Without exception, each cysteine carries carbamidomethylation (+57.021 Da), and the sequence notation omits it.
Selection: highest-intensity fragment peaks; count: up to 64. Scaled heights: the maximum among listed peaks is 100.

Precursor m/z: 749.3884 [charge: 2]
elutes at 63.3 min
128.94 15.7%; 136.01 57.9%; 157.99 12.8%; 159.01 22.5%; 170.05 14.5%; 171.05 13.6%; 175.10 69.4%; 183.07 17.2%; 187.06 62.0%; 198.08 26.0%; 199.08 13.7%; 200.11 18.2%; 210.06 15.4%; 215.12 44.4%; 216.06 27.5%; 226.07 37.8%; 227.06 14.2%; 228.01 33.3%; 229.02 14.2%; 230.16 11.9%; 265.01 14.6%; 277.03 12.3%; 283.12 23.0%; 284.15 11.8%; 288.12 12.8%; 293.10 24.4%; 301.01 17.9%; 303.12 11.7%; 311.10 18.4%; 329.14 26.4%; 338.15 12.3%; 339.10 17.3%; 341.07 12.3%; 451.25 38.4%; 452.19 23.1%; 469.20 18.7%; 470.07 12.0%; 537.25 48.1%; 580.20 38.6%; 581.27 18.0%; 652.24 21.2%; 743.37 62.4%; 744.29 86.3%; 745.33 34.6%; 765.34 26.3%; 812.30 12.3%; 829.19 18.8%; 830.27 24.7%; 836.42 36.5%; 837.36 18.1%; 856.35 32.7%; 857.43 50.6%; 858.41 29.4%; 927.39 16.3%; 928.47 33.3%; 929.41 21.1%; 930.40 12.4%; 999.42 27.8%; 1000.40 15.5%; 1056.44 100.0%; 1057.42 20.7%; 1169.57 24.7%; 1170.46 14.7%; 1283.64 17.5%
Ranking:
1) TLNLGYALDYAQR (prob. 99%)
Formula: C67H104N18O21; Theoretical neutral mass: 1496.7623 Da; Intensity explained: 39%; Bond coverage: 10 of 12; Residues whose order the peaks leave open: T1-L2, Y10-A11
Assigned peaks:
128.94 15.7% <?>; 136.01 57.9% <imm Y>; 157.99 12.8% <y1-NH3>; 159.01 22.5% <?>; 170.05 14.5% <?>; 171.05 13.6% <?>; 175.10 69.4% <y1>; 183.07 17.2% <?>; 187.06 62.0% <a2>; 198.08 26.0% <?>; 199.08 13.7% <?>; 200.11 18.2% <?>; 210.06 15.4% <?>; 215.12 44.4% <b2>; 216.06 27.5% <?>; 226.07 37.8% <?>; 227.06 14.2% <?>; 228.01 33.3% <?>; 229.02 14.2% <?>; 230.16 11.9% <?>; 265.01 14.6% <?>; 277.03 12.3% <?>; 283.12 23.0% <?>; 284.15 11.8% <?>; 288.12 12.8% <?>; 293.10 24.4% <?>; 301.01 17.9% <?>; 303.12 11.7% <y2>; 311.10 18.4% <b3-H2O>; 329.14 26.4% <b3>; 338.15 12.3% <?>; 339.10 17.3% <?>; 341.07 12.3% <?>; 451.25 38.4% <?>; 452.19 23.1% <?>; 469.20 18.7% <?>; 470.07 12.0% <?>; 537.25 48.1% <y4>; 580.20 38.6% <?>; 581.27 18.0% <?>; 652.24 21.2% <y5>; 743.37 62.4% <?>; 744.29 86.3% <?>; 745.33 34.6% <?>; 765.34 26.3% <y6>; 812.30 12.3% <?>; 829.19 18.8% <?>; 830.27 24.7% <?>; 836.42 36.5% <y7>; 837.36 18.1% <y7 M+1>; 856.35 32.7% <?>; 857.43 50.6% <?>; 858.41 29.4% <?>; 927.39 16.3% <?>; 928.47 33.3% <?>; 929.41 21.1% <?>; 930.40 12.4% <?>; 999.42 27.8% <y8>; 1000.40 15.5% <y8 M+1>; 1056.44 100.0% <y9>; 1057.42 20.7% <y9 M+1>; 1169.57 24.7% <y10>; 1170.46 14.7% <y10 M+1>; 1283.64 17.5% <y11>

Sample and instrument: Protein digestion was performed with trypsin. Dissociation method: HCD. Fragment tolerance: 0.5 m/z.